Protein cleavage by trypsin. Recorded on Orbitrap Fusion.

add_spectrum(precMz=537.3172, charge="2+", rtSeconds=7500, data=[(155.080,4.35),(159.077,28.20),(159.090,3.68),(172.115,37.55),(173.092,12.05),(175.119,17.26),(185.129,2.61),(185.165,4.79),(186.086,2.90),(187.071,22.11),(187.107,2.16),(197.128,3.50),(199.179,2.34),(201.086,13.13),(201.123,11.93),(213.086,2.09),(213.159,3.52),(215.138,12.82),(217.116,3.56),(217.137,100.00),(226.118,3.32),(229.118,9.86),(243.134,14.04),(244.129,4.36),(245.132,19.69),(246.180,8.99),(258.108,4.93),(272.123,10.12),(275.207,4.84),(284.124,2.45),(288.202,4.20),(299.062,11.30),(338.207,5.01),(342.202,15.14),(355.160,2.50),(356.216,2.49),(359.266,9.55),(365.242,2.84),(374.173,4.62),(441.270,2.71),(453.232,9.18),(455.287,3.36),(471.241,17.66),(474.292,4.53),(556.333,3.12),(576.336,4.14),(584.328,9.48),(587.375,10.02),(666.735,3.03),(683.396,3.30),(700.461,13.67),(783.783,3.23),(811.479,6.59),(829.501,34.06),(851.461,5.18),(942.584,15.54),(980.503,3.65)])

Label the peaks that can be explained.
y2+ at 246.180, y3+ at 359.266, y4+ at 474.292, y5+ at 587.375, y6+ at 700.461, y7+ at 829.501, y8+ at 942.584, b2+ at 245.132, b3+ at 374.173, a2+ at 217.137, internal LEL-H2O at 338.207, internal LLD at 342.202, internal LEL at 356.216, internal LDLV at 441.270, internal LLDL at 455.287, internal ELLD at 471.241

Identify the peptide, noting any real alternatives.
MLELLDLVK, 99%

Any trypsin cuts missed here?
Count: 0.

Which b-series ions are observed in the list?
b2 and b3.

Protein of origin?
Oligopeptide/dipeptide ABC transporter, ATP-binding protein (SPO1656, Q5LSW0, Ruegeria pomeroyi), residues 533 to 541 (other genes whose proteins hold it: 1).

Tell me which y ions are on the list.
y2, y3, y4, y5, y6, y7 and y8.